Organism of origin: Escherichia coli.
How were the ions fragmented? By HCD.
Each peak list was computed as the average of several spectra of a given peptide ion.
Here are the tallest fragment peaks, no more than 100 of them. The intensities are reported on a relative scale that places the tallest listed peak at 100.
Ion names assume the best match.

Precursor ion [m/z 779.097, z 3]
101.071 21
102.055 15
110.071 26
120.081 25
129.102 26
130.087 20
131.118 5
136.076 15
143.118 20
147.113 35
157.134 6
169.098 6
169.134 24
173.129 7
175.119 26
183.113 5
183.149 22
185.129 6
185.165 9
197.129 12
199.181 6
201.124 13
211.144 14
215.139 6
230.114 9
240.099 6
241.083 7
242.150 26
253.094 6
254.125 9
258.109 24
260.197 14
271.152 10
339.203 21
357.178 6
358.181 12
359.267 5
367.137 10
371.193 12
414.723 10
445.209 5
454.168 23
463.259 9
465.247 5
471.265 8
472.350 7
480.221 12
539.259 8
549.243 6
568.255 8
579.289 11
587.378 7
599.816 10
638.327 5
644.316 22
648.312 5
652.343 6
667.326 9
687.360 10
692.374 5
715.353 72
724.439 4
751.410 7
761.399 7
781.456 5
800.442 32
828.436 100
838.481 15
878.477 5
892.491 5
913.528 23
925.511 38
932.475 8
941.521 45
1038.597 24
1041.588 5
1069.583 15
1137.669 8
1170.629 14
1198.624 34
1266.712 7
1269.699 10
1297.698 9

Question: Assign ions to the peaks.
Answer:
y1 +K 147.113
y2 +L 260.197
y3 +V 359.267
y4 +L 472.350
y5 +D 587.378
y6 +H 724.439
y7 +G 781.456
y8 +G 838.481
y9 +S 925.511
y9++ 463.259
y10 +I 1038.597
y11 +V 1137.669
y12 +E 1266.712
b2 +NR 271.152
b5 +PFE 644.316
b6 +A 715.353
b6++ 358.181
b7 +I 828.436
b7++ 414.723
b8 +I 941.521
b8++ 471.265
b9 +Q 1069.583
b10 +E 1198.624
b10++ 599.816
b11 +V 1297.698
b17++ 932.475
y1-H2O 129.102
y1-NH3 130.087
b2-NH3 254.125
a6 687.360
a7 800.442
a8 913.528
a9 1041.588
a10 1170.629
a11 1269.699
AI-CO internal 157.134
IS-CO internal 173.129
IS-H2O internal 183.113
AI internal 185.129
IS internal 201.124
QE-CO internal 230.114
QE-H2O internal 240.099
IQ internal 242.150
HD internal 253.094
QE internal 258.109
QEV internal 357.178
GGHD internal 367.137
IQE internal 371.193
PFEA internal 445.209
HDLV internal 465.247
imm Q 101.071
imm E 102.055
imm H 110.071
imm F 120.081

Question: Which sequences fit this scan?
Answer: NRPFEAIIQEVISGGHDLVLK
Confidence in the match: 0.99